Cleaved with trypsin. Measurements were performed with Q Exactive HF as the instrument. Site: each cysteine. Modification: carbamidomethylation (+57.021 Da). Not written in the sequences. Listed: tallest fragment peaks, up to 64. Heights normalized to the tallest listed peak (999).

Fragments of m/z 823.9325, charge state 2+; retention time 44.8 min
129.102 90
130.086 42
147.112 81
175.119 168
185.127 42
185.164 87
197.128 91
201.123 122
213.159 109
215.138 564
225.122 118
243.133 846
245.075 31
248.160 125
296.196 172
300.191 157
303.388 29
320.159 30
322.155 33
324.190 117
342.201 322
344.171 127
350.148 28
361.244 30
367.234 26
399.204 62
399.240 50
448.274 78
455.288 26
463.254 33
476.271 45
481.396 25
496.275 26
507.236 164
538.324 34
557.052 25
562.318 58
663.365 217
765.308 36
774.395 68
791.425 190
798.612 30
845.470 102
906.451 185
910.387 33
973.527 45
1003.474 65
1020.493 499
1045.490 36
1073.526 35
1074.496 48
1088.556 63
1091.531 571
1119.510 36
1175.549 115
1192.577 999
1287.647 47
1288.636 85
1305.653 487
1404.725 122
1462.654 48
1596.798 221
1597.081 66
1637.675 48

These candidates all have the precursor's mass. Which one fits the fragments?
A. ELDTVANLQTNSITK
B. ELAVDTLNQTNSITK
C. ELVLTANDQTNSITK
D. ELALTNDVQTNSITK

ELVLTANDQTNSITK, listed as C. b and y ion matches: 9 for A, 9 for B, 16 for C and 9 for D.

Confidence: 99%
Peak annotations: 129.102 [y1-H2O], 130.086 [y1-NH3], 147.112 [y1], 185.164 [internal-LV-CO], 201.123 [internal-SI], 213.159 [internal-LV], 215.138 [a2], 225.122 [b2-H2O], 243.133 [b2], 248.160 [y2], 324.190 [b3-H2O], 342.201 [b3], 361.244 [y3], 448.274 [y4], 455.288 [b4], 538.324 [b5-H2O], 562.318 [y5], 663.365 [y6], 774.395 [y7-NH3], 791.425 [y7], 906.451 [y8], 1003.474 [y9-NH3], 1020.493 [y9], 1073.526 [y10-H2O], 1074.496 [y10-NH3], 1091.531 [y10], 1175.549 [y11-NH3], 1192.577 [y11], 1287.647 [y12-H2O], 1288.636 [y12-NH3], 1305.653 [y12], 1404.725 [y13]
Looks chimeric with: LADEEDQAANLTEVK (2+, m/z 823.40): 185.127 [b2], 476.271 [y4], 845.470 [y8], 973.527 [y9], 1088.556 [y10]